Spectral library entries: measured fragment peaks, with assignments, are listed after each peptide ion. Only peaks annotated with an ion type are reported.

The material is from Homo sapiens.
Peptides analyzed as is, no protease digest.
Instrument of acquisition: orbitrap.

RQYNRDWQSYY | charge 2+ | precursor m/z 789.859
112.087,3 imm. R-NH3
136.076,22 imm. Y
159.092,9 imm. W
182.081,4 y1
345.144,3 y2
816.375,27 b6-NH3
833.403,24 b6
1001.455,4 b7-H2O
1002.455,7 b7-NH3
1019.480,3 b7
1130.516,4 b8-NH3
1147.523,4 b8
1217.544,5 b9-NH3
1234.573,4 b9
1294.557,5 y9
1369.636,8 a10
1397.619,5 b10
1398.622,7 b10 isotope
1422.605,4 y10
1578.708,100 prec
Estimated probability: 99%

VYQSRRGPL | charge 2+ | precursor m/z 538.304
136.076,16 imm. Y
229.155,2 y2
235.144,11 a2
263.139,2 b2
309.155,1 b5-NH3++
407.238,1 y7++
424.230,1 b7++
442.278,1 y4
480.257,2 y8-NH3++
581.351,1 y5-NH3
668.383,10 y6-NH3
790.430,3 b6
796.442,19 y7-NH3
813.468,1 y7
830.429,2 b7-NH3
944.507,2 b8
959.504,14 y8-NH3
976.527,3 y8
1075.599,100 prec
Estimated probability: 99%

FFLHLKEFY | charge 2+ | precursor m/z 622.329
110.071,24 imm. H
120.081,100 imm. F
136.076,19 imm. Y
182.081,14 y1
223.155,12 internal LH-CO
240.134,3 internal KE-H2O
242.187,3 internal LK
249.123,3 internal EF-CO
251.151,22 internal LH
258.145,1 internal KE
267.150,32 a2
277.118,2 internal EF
295.144,11 b2
329.150,5 y2
353.218,2 internal LKE-H2O
364.234,8 internal LHL
371.228,3 internal LKE
379.246,3 internal HLK
398.219,7 internal FLH
405.214,1 internal KEF
508.288,3 internal HLKE
511.302,2 internal FLHL
517.292,8 a4
545.287,9 b4
586.287,9 y4
630.378,3 a5
658.371,5 b5
699.369,4 y5
836.429,13 y6
887.511,2 a7
897.500,5 b7-H2O
915.510,3 b7
949.513,2 y7
Estimated probability: 99%